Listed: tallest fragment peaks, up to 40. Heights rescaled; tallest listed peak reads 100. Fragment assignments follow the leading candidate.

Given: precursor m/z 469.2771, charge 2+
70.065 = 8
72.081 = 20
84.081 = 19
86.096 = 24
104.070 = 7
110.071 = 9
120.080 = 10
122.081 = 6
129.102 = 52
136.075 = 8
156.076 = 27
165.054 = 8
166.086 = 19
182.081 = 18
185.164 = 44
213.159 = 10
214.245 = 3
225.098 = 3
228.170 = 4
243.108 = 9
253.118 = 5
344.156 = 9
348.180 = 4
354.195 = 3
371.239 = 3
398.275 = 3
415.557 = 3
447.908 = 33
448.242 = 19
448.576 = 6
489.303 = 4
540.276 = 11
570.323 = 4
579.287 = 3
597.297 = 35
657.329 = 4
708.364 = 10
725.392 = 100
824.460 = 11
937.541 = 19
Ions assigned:
70.065,immonium P
72.081,immonium V
84.081,immonium K-NH3
86.096,immonium L/I
110.071,immonium H
156.076,y1
185.164,a2
213.159,b2
225.098,y2-H2O
228.170,internal-VK
243.108,y2
344.156,y3
354.195,y7-H2O++
398.275,b4
540.276,y5
579.287,y6-H2O
597.297,y6
708.364,y7-NH3
725.392,y7
824.460,y8
937.541,prec
First choice: LVKGPVTSH (very high, 99%)
Precursor error: +0.4 ppm | Intensity explained: 64% | Backbone bonds with an ion: 7 of 8 | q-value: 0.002 | Order taken from the database: P5-V6

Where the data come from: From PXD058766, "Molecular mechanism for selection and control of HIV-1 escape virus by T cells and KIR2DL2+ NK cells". Species listed for the study: Homo sapiens and Human immunodeficiency virus 1. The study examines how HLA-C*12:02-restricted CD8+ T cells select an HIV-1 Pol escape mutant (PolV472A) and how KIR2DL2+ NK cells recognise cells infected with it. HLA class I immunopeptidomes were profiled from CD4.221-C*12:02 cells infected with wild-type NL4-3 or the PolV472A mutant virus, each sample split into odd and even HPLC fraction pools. The sample: strain: CD4.221-C*12:02; material: B lymphoblastoid cells; treatment: HIV-1 NL4-3 infection; genotype: virus wild type; time: 3 days post infection; extract: HLA class I peptides (W6/32 immunoprecipitation); fraction: even fraction pool. The peptides were analyzed without enzymatic digestion. The instrument in this experiment was Q Exactive HF.